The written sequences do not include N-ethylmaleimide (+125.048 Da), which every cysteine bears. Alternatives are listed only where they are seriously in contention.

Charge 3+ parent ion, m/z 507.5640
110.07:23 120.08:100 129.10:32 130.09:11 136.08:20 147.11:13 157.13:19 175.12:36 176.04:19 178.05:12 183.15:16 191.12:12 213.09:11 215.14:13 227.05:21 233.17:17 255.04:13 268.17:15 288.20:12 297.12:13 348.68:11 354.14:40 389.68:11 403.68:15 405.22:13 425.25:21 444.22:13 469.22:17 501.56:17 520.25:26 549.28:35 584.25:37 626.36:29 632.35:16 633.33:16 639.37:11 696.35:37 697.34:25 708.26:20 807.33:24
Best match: QTDEHNVLDFM(+15.99)R [highly likely, 90%]
PTMs: oxidation on M11
Monoisotopic mass: 1519.6725 Da
Intensity explained: 50%
Backbone bonds with an ion: 4 of 11
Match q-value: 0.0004
Protein match: alpha-1,2-Mannosidase (Edem2, Q8MS36)
Precursor neutral mass: 1519.670 Da
Residues the ladder does not order: Q1-V7, F10-M11
Fragment assignments:
110.07 23 imm. H
120.08 100 imm. F
129.10 32 ?
130.09 11 ?
136.08 20 ?
147.11 13 ?
157.13 19 ?
175.12 36 y1
176.04 19 ?
178.05 12 ?
183.15 16 ?
191.12 12 ?
213.09 11 b2-NH3
215.14 13 ?
227.05 21 ?
233.17 17 ?
255.04 13 ?
268.17 15 ?
288.20 12 ?
297.12 13 b5-H2O^2+
348.68 11 ?
354.14 40 b6-H2O^2+
389.68 11 ?
403.68 15 b7-H2O^2+
405.22 13 y3-CH4SO
425.25 21 ?
444.22 13 ?
469.22 17 y3
501.56 17 parent-H2O^3+
520.25 26 y4-CH4SO
549.28 35 ?
584.25 37 y4
626.36 29 ?
632.35 16 ?
633.33 16 y5-CH4SO
639.37 11 ?
696.35 37 ?
697.34 25 y5
708.26 20 b6-NH3
807.33 24 b7-NH3

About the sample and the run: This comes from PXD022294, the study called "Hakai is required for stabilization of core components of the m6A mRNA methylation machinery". Organism: Drosophila melanogaster. Recorded for this sample: strain: S2R+; material: cells; genotype: control knockdown (lacZ dsRNA). The proteins were cleaved with trypsin. Setup: Q Exactive Plus, HCD.